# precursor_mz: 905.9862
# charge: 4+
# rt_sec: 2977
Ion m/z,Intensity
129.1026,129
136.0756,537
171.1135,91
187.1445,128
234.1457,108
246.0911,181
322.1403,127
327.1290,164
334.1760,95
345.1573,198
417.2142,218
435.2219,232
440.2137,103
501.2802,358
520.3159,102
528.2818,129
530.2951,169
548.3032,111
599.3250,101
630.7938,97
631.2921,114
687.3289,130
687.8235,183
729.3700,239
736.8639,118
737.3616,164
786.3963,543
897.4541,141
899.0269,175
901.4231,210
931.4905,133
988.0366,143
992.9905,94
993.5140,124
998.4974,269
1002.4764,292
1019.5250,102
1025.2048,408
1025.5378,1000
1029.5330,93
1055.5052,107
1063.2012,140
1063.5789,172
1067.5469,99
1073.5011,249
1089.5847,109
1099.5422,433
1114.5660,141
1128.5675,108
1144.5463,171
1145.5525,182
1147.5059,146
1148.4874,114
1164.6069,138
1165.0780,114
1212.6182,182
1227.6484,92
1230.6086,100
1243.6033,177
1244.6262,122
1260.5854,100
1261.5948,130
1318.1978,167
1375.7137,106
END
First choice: LGYTLPNDISEQIGLKKLDFYITGDNLAFFSK (confidence 0.90)
Modified residues: none | Theoretical neutral mass: 3619.8814 Da | Precursor mass error: +9.5 ppm | Explained intensity: 40% | Backbone bonds with an ion: 10 of 31 | Protein: TonB-dependent receptor plug (Celly_0667, F0RBA0) | Measured neutral mass: 3619.916 Da | Order taken from the database: L1-G2, P6-Y21, G24-L27, S31-K32
Fragment annotation:
m/z 129.1026: y1-H2O
m/z 136.0756: immonium Y
m/z 171.1135: b2
m/z 234.1457: y2
m/z 322.1403: internal GYT
m/z 327.1290: internal PND
m/z 334.1760: b3
m/z 417.2142: b4-H2O
m/z 435.2219: b4
m/z 440.2137: internal LPND
m/z 520.3159: a5
m/z 528.2818: y4
m/z 530.2951: b5-H2O
m/z 548.3032: b5
m/z 599.3250: y5
m/z 998.4974: y9
m/z 1025.2048: y27+++
m/z 1025.5378: y27+++ iso1
m/z 1099.5422: y10
m/z 1212.6182: y11
Probable second peptide in the scan: NMVTGAAQMDGAILVVAATDGPMPQTR/3 at m/z 905.78, with b2 246.0911, b3 345.1573, y4 501.2802, y6 729.3700, y7 786.3963, y8 901.4231, y10 1073.5011, y11 1144.5463

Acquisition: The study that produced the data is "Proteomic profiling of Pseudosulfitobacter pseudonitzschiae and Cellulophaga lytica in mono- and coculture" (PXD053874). The study's record names Cellulophaga lytica and Pseudosulfitobacter pseudonitzschiae. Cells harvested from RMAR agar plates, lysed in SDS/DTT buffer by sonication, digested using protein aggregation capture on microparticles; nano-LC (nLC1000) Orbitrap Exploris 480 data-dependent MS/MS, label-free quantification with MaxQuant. Sample details: material: cells from agar colonies; medium: RMAR agar (1.2% agar). Proteins were cut into peptides with trypsin. Peptides were fragmented with HCD and the spectra were recorded on Orbitrap Exploris 480.